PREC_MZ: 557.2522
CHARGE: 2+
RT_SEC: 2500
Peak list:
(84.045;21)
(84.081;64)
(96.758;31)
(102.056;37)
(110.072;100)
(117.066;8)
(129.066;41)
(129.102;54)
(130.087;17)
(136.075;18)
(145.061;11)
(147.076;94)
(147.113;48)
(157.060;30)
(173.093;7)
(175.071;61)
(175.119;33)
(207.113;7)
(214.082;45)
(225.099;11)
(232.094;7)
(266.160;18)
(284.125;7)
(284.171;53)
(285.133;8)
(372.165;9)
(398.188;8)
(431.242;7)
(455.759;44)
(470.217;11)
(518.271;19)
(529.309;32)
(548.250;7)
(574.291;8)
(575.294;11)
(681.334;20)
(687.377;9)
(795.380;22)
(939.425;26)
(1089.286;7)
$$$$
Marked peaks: 84.081: Imm-K-17, 110.072: Imm-H, 117.066: int. SG-28, 129.102: y(1)-18, 130.087: y(1)-17, 136.075: Imm-Y, 145.061: int. SG, 147.076: a(2), 147.113: y(1), 157.060: b(2)-18, 175.071: b(2), 214.082: b(3)-18, 232.094: b(3), 266.160: y(2)-18, 284.171: y(2), 285.133: int. FH, 372.165: int. SFH, 398.188: y(6)^2, 431.242: y(3), 470.217: y(8)^2, 518.271: y(4), 548.250: p-18^2, 681.334: y(5), 795.380: y(6), 939.425: y(8)
Hits: {"SSGSNYSFHK": "99%"}
Modifications: none
Elemental formula: C48H68N14O17
Calculated monoisotopic mass: 1112.4887 Da
Mass error: +1.0 ppm
Explained intensity: 72%
Bond coverage: 8 of 9
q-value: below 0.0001
Residues the ladder does not order: none

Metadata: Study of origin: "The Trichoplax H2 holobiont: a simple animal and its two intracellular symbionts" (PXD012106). The sample derives from Trichoplax sp. H2. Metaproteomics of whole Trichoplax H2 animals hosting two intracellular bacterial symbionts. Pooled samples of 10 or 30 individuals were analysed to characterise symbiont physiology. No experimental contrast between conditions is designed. Conditions of this sample: material: whole animals. The protein sample was treated with trypsin for digestion. Mass spectrometer: Q Exactive. Fragmentation method: HCD.